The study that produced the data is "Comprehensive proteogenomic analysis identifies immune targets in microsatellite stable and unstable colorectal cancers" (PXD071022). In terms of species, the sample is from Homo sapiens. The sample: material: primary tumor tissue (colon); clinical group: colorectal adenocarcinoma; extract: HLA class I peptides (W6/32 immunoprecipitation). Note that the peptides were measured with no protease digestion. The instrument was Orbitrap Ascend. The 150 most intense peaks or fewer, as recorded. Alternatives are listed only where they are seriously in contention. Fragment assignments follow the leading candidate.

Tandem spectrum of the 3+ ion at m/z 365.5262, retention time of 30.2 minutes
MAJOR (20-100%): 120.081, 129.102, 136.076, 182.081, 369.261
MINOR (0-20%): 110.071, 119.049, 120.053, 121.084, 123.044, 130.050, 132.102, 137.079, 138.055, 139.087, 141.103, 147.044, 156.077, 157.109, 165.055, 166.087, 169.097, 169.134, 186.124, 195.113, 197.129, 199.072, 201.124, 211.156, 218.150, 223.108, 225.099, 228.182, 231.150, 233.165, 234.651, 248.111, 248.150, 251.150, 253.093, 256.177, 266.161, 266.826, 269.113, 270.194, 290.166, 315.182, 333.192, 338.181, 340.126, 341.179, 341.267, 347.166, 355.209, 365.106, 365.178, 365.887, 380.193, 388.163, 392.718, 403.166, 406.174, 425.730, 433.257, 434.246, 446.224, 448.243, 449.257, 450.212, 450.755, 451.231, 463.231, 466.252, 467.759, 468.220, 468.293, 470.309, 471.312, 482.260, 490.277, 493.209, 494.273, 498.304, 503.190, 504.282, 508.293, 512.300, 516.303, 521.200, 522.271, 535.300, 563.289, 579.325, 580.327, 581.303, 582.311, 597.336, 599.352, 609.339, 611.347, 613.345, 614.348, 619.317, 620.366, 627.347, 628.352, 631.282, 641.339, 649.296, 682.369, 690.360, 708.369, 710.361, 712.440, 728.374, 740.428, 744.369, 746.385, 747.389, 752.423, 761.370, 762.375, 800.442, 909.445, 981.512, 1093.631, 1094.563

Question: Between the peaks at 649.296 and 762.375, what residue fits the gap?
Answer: For a gap of 113.079, the match is leucine or isoleucine (L/I), with residue mass 113.084.

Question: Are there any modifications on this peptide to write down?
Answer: No, there is none to report.

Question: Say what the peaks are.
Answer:
182.081  y1 +Y
269.113  y2 +S
406.174  y3 +H
521.200  y4 +D
649.296  y5 +K
762.375  y6 +L
909.445  y7 +F
186.124  b2 +GK
333.192  b3 +F
388.163  y3-H2O
503.190  y4-H2O
631.282  y5-H2O
744.369  y6-H2O
446.224  y7-H2O++
169.097  b2-NH3
315.182  b3-H2O
448.243  b8-H2O++
1094.563  precursor
340.126  internal DHS
468.220  internal KDHS
494.273  internal LKDH
504.282  internal FLKD
110.071  immonium H
120.081  immonium F
136.076  immonium Y
121.084  immonium F iso1
137.079  immonium Y iso1

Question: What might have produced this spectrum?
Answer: GKFLKDHSY (high, 99%)

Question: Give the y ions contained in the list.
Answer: y1, y2, y3, y4, y5, y6 and y7.